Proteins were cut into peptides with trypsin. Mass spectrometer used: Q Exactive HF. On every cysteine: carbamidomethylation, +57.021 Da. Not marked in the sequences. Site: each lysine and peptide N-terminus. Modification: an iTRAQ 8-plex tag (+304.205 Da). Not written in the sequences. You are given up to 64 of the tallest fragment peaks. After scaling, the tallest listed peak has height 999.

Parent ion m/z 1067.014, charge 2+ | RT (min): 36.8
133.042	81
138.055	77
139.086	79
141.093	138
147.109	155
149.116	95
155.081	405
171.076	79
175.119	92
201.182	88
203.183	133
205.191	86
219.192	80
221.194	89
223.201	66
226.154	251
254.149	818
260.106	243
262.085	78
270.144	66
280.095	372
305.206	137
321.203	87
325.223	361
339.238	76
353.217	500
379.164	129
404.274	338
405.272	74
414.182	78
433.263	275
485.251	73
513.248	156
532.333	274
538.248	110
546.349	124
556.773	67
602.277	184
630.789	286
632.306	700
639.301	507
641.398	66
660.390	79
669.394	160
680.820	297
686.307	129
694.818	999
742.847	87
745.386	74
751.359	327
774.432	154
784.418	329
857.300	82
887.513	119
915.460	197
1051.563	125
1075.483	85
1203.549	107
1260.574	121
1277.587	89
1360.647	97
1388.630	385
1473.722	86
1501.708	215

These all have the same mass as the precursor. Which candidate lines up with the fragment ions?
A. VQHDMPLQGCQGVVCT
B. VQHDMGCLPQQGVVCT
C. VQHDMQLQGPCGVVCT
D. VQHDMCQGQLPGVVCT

D, VQHDMCQGQLPGVVCT.

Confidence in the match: firm
Identified fragments: 280.095 (y2) | 379.164 (y3) | 632.306 (y6) | 745.386 (y7) | 404.274 (b1) | 532.333 (b2) | 669.394 (b3) | 784.418 (b4) | 915.460 (b5) | 1075.483 (b6) | 1203.549 (b7) | 1260.574 (b8) | 630.789 (b8^2) | 1388.630 (b9) | 694.818 (b9^2) | 1501.708 (b10) | 751.359 (b10^2) | 262.085 (y2-H2O) | 686.307 (b9-NH3^2) | 742.847 (b10-NH3^2) | 641.398 (a3) | 1473.722 (a10) | 155.081 (int. PG) | 254.149 (int. PGV) | 260.106 (int. VC) | 353.217 (int. PGVV) | 513.248 (int. PGVVC) | 133.042 (immonium C(cam))